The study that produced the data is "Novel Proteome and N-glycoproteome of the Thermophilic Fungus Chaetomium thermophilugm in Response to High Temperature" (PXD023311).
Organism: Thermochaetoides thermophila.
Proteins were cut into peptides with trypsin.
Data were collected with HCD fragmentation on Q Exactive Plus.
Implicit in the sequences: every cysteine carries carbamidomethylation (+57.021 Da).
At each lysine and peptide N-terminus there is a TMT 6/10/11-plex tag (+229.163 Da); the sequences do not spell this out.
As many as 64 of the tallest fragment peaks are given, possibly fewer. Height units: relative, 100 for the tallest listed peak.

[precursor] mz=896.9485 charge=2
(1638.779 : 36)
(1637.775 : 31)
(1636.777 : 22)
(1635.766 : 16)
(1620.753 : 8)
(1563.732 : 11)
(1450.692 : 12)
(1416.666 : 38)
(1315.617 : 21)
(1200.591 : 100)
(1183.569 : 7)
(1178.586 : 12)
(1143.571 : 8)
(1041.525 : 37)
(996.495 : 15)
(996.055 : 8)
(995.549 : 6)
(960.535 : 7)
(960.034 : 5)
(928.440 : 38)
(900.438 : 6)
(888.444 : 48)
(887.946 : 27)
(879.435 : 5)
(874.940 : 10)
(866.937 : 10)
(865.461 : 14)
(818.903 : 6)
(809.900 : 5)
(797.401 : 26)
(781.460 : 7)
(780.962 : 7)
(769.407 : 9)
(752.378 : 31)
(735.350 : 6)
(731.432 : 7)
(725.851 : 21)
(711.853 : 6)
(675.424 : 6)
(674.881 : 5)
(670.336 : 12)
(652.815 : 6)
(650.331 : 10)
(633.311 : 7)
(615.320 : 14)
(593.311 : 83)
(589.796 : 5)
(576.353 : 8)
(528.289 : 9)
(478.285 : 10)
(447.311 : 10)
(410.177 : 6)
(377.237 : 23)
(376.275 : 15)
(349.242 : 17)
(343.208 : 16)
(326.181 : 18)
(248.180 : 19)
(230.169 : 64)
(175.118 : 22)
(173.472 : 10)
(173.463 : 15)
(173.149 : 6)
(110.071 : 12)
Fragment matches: 110.071 = immonium H, 175.118 = y1, 230.169 = cleaved tag, 326.181 = y3-NH3, 343.208 = y3, 349.242 = a1, 377.237 = b1, 410.177 = internal HSGQ, 478.285 = b2, 528.289 = y5, 589.796 = b8^2, 593.311 = b3, 615.320 = y6, 633.311 = b9^2, 650.331 = b4, 652.815 = b10-H2O^2, 725.851 = b11^2, 735.350 = y7-NH3, 752.378 = y7, 769.407 = a5, 797.401 = b5, 809.900 = b13^2, 865.461 = y8, 887.946 = parent-H2O^2, 888.444 = parent-NH3^2, 928.440 = b6, 996.495 = y9, 1041.525 = b7, 1143.571 = y10, 1178.586 = b8, 1183.569 = y11-NH3, 1200.591 = y11, 1315.617 = y12, 1416.666 = y13, 1450.692 = b11
Top hit: FTDGFMIHSGQPAR - 0.99
Mods: only the fixed ones
Elemental formula: C77[13C]4H122N21[15N]O22S
Calculated monoisotopic mass: 1791.8929 Da
Error: -5.8 ppm
Bond coverage: 11 of 13
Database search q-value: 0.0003
From protein: 40S ribosomal protein S3 (CTHT_0026360, G0S6I7)
Precursor neutral mass: 1791.882 Da